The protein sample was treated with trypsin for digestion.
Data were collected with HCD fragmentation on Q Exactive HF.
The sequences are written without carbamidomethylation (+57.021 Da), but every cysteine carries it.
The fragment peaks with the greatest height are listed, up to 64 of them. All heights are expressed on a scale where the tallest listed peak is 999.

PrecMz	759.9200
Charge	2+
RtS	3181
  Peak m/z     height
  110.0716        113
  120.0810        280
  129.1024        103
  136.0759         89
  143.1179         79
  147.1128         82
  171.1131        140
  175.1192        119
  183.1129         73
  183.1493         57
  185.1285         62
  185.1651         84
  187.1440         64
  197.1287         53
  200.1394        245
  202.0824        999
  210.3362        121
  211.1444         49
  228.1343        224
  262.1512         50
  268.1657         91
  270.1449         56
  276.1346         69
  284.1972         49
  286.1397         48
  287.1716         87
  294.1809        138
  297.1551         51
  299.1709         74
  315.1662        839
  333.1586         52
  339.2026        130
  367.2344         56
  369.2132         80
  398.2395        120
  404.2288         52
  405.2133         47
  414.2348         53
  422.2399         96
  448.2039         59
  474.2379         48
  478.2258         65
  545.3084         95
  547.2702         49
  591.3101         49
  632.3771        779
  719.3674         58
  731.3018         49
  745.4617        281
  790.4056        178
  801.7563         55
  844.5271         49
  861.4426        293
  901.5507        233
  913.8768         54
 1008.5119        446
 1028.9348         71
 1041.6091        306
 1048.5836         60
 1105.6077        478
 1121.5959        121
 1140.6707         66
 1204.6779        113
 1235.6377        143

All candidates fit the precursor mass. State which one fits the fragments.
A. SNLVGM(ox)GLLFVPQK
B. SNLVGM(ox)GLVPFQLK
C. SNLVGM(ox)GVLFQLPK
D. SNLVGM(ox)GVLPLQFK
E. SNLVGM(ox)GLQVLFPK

D fits best.

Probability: 99%
Explained peaks: immonium F (120.08), y1-18 (129.10), y1 (147.11), int LP-28 (183.15), int NL-28 (200.14), b2 (202.08), int LP (211.14), int NL (228.13), int QF (276.13), a3 (287.17), y2 (294.18), b3-18 (297.16), b3 (315.17), int PLQ (339.20), int GVLP (367.23), y3-18 (404.23), y3-17 (405.21), b4 (414.23), y3 (422.24), y5 (632.38), y6 (745.46), y7 (844.53), y8 (901.55), y10-64 (1041.61), y9 (1048.58), y10 (1105.61), y11-64 (1140.67), y11 (1204.68)